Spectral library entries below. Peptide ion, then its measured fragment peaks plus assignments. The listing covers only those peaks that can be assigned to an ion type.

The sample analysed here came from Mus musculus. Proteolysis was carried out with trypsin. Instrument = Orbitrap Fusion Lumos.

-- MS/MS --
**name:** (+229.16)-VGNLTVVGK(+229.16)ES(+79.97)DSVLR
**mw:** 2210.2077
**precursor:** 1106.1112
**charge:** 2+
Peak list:
175.119|34.8 y1
230.170|100.0 intact tag
288.203|10.9 y2
301.244|29.0 a1
329.238|31.8 b1
386.260|12.1 b2
474.303|85.9 y4
500.303|29.4 b3
585.392|18.1 a4
589.330|16.8 y5
613.387|21.8 b4
658.351|12.6 y6-H3PO4
714.435|36.8 b5
813.503|29.1 b6
912.571|20.7 b7
1097.606|9.6 p-NH3^2+
1201.672|19.3 y9-H3PO4
1300.741|10.9 y10-H3PO4
ID confidence: confident, 99%